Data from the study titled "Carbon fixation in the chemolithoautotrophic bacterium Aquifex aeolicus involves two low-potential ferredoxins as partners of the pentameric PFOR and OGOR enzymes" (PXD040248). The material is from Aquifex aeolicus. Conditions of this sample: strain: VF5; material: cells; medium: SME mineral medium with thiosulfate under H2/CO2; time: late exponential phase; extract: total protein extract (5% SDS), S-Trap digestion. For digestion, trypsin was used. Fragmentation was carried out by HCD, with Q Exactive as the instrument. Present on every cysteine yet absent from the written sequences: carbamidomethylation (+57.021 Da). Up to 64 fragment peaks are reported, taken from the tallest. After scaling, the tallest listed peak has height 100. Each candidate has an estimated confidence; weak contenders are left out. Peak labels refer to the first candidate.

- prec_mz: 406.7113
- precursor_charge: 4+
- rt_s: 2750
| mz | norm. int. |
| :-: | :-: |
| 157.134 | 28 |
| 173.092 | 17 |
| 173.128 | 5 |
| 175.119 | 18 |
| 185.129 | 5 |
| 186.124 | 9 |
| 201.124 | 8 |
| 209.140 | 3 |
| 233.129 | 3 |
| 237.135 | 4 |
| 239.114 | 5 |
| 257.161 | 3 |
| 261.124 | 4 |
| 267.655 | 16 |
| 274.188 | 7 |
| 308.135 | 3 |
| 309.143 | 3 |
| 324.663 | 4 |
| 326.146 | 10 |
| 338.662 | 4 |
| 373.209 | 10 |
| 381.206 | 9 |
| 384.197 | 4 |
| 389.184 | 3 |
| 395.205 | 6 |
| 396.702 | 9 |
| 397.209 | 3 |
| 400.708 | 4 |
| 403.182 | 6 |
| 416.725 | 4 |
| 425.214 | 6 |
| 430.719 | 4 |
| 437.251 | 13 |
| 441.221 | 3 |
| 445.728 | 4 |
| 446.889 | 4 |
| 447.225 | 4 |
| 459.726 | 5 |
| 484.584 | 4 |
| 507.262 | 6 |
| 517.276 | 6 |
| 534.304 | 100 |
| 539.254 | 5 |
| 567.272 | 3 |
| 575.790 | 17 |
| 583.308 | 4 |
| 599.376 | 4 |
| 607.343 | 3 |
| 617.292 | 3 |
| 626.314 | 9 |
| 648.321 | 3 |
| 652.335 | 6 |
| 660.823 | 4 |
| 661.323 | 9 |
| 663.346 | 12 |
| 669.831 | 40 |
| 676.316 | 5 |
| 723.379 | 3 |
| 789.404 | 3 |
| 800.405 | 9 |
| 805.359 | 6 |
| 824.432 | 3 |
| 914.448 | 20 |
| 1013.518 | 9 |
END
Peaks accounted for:
y1: 175.119
y2: 274.188
y3: 437.251
y4: 534.304
y4(2+): 267.655
y5: 663.346
y6: 800.405
y6(2+): 400.708
y7: 914.448
y8: 1013.518
y8(2+): 507.262
y9(2+): 575.790
y9(3+): 384.197
y10(2+): 626.314
y11(2+): 669.831
y11(3+): 446.889
y12(3+): 484.584
b2: 173.092
b4: 373.209
b8: 824.432
y2-17: 257.161
y4-17: 517.276
y11-18(2+): 660.823
y11-17(2+): 661.323
int AI-28: 157.134
int IS-28: 173.128
int AI: 185.129
int IS: 201.124
int HV-28: 209.140
int PY-28: 233.129
int HV: 237.135
int TH: 239.114
int PY: 261.124
int STH-18: 308.135
int STH: 326.146
int STHV: 425.214
y11(3+) iso1: 447.225
Rank 1: TAISTHVNHEPYVR
Probability correct: 0.99
Monoisotopic mass: 1622.8165 Da; Intensity explained: 78%; Cleavages seen: 12 of 13; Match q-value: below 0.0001; Source protein: citrate synthase (unknown stereospecificity) (gltA, O66541); Protein positions: 8-21; Organism: Aquifex aeolicus; Neutral mass: 1622.816 Da; Residues the ladder does not order: T1-A2